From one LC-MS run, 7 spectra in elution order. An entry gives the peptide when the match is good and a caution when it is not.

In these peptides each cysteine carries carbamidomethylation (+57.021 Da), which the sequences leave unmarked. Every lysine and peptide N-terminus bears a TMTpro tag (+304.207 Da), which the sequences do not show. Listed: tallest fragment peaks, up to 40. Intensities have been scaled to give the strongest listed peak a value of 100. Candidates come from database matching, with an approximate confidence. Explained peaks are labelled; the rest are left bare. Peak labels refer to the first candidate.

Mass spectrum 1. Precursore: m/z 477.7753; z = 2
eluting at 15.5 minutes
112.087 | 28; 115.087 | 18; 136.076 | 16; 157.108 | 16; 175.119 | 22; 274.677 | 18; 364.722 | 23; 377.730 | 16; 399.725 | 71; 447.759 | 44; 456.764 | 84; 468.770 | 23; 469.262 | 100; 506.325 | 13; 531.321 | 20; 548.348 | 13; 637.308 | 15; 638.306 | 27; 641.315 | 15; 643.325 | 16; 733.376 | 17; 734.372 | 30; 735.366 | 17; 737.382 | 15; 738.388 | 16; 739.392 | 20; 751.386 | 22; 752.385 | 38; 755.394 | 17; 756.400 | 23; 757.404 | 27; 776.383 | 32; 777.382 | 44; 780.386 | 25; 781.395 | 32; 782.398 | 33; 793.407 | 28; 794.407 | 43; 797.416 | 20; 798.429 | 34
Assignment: unidentified

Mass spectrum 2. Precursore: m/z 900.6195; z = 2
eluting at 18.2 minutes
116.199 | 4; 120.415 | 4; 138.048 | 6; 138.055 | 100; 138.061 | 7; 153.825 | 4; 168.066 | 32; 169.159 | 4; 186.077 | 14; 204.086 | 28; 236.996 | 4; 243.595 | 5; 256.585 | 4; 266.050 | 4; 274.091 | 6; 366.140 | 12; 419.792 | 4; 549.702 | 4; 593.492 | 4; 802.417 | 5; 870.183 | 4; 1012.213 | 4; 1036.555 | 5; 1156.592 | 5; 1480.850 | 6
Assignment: no peptide assigned

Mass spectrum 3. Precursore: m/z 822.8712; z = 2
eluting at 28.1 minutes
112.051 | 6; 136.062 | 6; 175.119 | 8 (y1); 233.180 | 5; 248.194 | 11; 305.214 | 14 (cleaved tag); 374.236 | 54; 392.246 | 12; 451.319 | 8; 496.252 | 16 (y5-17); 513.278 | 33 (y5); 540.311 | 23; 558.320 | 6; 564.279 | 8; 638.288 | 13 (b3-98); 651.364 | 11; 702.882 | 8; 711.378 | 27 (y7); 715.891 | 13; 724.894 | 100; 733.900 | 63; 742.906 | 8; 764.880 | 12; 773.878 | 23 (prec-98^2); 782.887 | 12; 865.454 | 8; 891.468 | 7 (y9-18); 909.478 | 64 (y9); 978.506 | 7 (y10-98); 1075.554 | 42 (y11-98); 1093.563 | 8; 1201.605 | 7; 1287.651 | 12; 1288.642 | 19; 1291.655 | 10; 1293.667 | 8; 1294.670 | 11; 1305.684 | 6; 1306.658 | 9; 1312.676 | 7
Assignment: S(ph)PS(ph)PTPTPGPSR
Conf.: good, 85%
Alternative assignments: none
Theoretical neutral mass: 1643.7282 Da
Cleavages seen: 4 of 11
Protein: Histone H3-like centromeric protein A (CENPA, P49450)
Residues: 17-28

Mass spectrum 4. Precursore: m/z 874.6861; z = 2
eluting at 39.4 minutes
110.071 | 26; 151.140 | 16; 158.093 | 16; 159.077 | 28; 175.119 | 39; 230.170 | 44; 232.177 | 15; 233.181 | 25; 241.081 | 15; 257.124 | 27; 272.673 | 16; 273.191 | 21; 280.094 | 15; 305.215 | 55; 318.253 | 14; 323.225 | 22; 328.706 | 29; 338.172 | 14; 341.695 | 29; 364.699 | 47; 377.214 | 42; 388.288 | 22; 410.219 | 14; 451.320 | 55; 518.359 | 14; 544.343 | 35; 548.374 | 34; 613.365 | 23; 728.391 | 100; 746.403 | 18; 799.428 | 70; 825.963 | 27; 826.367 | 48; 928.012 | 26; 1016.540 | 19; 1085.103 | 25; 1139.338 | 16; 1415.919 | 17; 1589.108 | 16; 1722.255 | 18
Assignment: none found

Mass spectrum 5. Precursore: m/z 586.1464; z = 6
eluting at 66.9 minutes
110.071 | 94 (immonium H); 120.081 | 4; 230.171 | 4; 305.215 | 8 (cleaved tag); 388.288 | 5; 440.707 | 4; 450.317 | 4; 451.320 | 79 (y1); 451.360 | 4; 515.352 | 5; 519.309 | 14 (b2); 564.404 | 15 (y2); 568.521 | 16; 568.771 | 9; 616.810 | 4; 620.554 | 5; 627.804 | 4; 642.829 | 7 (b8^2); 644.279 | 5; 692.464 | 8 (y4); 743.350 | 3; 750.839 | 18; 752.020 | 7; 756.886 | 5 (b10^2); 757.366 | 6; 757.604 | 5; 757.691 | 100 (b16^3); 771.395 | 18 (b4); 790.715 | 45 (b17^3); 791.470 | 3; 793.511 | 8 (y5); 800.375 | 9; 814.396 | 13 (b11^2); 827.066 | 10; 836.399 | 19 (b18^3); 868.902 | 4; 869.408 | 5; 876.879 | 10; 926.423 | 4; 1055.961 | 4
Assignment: VDHDERLDLDDGRWEDVHVITGALK
Conf.: firm, 99%
Alternative assignments: none
Theoretical neutral mass: 3510.8352 Da
Cleavages seen: 12 of 24
Protein: Rho GTPase-activating protein 27 (ARHGAP27, Q6ZUM4)
Residues: 748-772

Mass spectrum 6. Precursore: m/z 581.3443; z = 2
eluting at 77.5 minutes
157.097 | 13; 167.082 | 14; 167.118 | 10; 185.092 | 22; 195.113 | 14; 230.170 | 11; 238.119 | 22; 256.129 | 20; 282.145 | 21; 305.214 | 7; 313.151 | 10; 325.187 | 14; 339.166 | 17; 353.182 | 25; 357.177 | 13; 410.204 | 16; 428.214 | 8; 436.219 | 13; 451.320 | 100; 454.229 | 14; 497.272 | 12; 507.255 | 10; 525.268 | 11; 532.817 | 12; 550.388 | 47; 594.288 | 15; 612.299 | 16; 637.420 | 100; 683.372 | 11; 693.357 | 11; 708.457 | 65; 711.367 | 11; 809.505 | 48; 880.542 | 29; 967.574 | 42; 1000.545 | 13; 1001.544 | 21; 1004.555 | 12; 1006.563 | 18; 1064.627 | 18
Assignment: no reliable match

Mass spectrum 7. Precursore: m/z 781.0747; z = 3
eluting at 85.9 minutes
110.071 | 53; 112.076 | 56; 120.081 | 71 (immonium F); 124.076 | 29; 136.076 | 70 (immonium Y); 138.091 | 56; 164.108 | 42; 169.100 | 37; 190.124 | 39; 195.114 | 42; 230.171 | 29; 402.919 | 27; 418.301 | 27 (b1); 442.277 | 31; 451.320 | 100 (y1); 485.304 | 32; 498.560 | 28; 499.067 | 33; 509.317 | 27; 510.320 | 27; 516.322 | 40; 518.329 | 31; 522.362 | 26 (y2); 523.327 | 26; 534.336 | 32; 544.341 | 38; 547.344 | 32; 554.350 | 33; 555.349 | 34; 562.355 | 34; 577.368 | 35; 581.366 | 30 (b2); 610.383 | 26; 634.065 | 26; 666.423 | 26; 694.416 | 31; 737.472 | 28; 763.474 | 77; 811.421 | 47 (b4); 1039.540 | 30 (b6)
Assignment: LYDDIDFDIEEFAK
Conf.: fair, 75%
Alternative assignments: none

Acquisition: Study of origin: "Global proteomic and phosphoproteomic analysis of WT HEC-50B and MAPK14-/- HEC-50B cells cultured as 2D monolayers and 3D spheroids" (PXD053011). Sample organism: Homo sapiens. Sample details: strain: HEC-50B; material: cells; time: 12 days culture; extract: phosphopeptides (Fe-NTA enrichment); mixed conditions: wild type and MAPK14 knockout, 2D monolayer and 3D spheroid; fraction: 2. Proteolysis: trypsin. Setup: Orbitrap Exploris 480, HCD.